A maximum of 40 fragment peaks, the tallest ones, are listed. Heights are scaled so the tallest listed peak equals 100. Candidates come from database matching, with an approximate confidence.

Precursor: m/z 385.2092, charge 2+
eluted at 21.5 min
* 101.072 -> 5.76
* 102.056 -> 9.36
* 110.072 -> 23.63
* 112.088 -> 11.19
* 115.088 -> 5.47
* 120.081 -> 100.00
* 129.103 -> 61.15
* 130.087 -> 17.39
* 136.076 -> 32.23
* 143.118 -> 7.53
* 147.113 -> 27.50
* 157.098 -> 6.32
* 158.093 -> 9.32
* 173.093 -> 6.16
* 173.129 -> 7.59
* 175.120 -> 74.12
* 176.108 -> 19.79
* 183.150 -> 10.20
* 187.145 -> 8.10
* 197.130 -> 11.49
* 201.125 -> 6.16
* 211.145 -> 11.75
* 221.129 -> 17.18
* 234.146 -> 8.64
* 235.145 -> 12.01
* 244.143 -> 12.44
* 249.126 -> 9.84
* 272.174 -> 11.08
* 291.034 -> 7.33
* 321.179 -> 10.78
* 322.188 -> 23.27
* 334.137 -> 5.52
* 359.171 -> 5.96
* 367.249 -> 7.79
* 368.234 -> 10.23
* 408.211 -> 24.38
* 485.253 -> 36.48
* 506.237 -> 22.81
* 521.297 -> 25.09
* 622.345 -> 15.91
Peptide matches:
#1 FTISSSK 99%
PTMs: none
Mass error: +2.7 ppm
Backbone bonds with an ion: 6 of 6
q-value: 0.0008
Protein: Isoform 2 of Myb-binding protein 1A (MYBBP1A, Q9BQG0-2)
Residues: 1325-1331
Species: Homo sapiens
Measured neutral mass: 768.404 Da
Interpreted peaks:
* 120.081 = immonium F
* 129.103 = y1-H2O
* 130.087 = y1-NH3
* 147.113 = y1
* 221.129 = a2
* 234.146 = y2
* 249.126 = b2
* 321.179 = y3
* 408.211 = y4
* 521.297 = y5
* 622.345 = y6

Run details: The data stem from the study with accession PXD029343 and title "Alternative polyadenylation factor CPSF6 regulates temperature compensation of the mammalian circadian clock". Sample organism: Homo sapiens. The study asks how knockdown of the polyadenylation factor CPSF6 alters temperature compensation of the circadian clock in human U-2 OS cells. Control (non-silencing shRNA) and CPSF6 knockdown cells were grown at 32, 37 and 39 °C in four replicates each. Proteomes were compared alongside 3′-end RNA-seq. The sample: strain: U-2 OS; material: cells. The proteins were cleaved with trypsin. Recorded with HCD fragmentation (instrument: Q Exactive HF).